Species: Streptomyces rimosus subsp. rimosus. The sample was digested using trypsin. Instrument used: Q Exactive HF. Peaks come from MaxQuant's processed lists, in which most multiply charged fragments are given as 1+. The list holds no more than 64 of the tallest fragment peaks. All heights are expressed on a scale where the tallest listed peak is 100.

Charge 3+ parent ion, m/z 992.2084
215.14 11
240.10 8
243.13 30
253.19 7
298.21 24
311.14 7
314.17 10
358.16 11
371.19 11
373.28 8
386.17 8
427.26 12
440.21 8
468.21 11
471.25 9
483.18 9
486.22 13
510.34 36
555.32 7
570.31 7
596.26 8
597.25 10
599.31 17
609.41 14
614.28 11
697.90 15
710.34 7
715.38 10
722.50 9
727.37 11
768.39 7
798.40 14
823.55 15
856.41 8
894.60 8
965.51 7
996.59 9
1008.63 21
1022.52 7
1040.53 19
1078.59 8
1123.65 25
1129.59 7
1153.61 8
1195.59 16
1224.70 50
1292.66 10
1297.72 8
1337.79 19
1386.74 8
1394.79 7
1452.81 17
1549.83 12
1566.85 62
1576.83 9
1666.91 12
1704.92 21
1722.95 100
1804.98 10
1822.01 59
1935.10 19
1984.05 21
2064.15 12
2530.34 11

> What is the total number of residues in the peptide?
The peptide is 28 residues long.

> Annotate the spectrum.
215.14 LT internal; 243.13 LE internal; 298.21 b3; 358.16 DIE internal; 371.19 LEQ internal; 373.28 y3; 386.17 EQGA internal; 427.26 b4; 471.25 DIEI internal; 510.34 y4; 555.32 b5; 609.41 y5; 722.50 y6; 798.40 b8; 823.55 y7; 1008.63 y9; 1022.52 b10-H2O; 1040.53 b10; 1123.65 y10; 1153.61 b11; 1224.70 y11; 1337.79 y12; 1386.74 y26-H2O++; 1452.81 y13; 1549.83 y14-NH3; 1566.85 y14; 1704.92 y16-H2O; 1722.95 y16; 1804.98 y17-NH3; 1822.01 y17; 1935.10 y18; 2064.15 y19; 2530.34 y24-H2O

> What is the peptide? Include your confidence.
ALLEQGADIEIVGVNDLTDNATLVHLLK
Estimated confidence: 98%

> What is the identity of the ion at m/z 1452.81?
At m/z 1452.81 the ion is y13, which denotes the last 13 residues (DLTDNATLVHLLK), charge 1+.

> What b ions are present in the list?
b3, b4, b5, b8, b10 and b11.